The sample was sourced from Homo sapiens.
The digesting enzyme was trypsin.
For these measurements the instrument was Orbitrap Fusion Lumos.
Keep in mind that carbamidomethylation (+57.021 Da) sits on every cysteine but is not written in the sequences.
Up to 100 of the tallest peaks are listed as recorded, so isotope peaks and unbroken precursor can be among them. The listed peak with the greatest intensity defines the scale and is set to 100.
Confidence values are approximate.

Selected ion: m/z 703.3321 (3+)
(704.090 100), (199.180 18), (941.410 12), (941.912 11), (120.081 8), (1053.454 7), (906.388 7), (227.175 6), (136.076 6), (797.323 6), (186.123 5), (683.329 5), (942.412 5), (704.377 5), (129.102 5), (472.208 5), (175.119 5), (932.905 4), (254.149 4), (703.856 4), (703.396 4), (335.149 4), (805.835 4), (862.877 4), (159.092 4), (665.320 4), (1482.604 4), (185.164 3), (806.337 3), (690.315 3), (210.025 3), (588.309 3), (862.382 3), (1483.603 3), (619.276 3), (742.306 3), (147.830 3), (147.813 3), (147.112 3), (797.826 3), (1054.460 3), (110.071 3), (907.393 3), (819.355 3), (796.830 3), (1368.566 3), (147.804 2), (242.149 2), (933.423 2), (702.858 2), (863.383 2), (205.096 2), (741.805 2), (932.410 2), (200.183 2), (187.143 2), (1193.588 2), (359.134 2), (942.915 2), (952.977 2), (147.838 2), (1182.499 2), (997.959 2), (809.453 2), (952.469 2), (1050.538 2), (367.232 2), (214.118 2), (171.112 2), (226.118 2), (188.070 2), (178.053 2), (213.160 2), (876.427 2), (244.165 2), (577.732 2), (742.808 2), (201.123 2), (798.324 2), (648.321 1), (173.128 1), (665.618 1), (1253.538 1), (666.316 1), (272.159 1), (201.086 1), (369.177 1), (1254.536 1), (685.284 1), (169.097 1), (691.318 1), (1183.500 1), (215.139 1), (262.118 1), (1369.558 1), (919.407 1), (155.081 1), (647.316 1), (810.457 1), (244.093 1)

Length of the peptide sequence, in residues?
Its length is 18 residues.

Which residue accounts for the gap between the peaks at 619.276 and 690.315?
Spacing 71.039 -> alanine (A), residue mass 71.037.

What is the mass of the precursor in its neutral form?
2106.974 Da, the result of (m/z minus 1.00728) times 3.

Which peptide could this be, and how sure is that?
IIGTLQNS(fo)AEFSEAFHCR (prob. 0.90)

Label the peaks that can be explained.
110.071 Imm-H, 120.081 Imm-F, 171.112 IG internal, 175.119 y1, 187.143 TL-CO internal, 199.180 a2, 200.183 a2 isotope, 201.086 AE internal, 215.139 TL internal, 227.175 b2, 242.149 LQ internal, 254.149 IGT-H2O internal, 272.159 IGT internal, 335.149 y2, 367.232 b4-H2O, 472.208 y3, 619.276 y4, 690.315 y5, 691.318 y5 isotope, 741.805 y12++, 742.306 y12++ isotope, 742.808 y12++ 2nd isotope, 796.830 y13-H2O++, 797.323 y13-NH3++, 797.826 y13-NH3++ isotope, 798.324 y13-NH3++ 2nd isotope, 805.835 y13++, 806.337 y13++ isotope, 819.355 y6, 862.382 y14++, 862.877 y14++ isotope, 863.383 y14++ 2nd isotope, 906.388 y7, 907.393 y7 isotope, 932.410 y16-H2O++, 932.905 y16-NH3++, 941.410 y16++, 941.912 y16++ isotope, 942.412 y16++ 2nd isotope, 942.915 y16++ 3rd isotope, 997.959 y17++, 1053.454 y8, 1054.460 y8 isotope, 1182.499 y9, 1183.500 y9 isotope, 1253.538 y10, 1254.536 y10 isotope, 1368.566 y11, 1369.558 y11 isotope, 1482.604 y12, 1483.603 y12 isotope

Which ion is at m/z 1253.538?
m/z 1253.538 represents y10, namely the last 10 residues (AEFSEAFHCR), charge 1+.

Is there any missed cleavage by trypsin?
No missed sites.

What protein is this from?
Neprilysin (MME, P08473), residues 719 to 736.

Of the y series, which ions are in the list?
y1, y2, y3, y4, y5, y6, y7, y8, y9, y10, y11, y12, y13, y14, y16 and y17.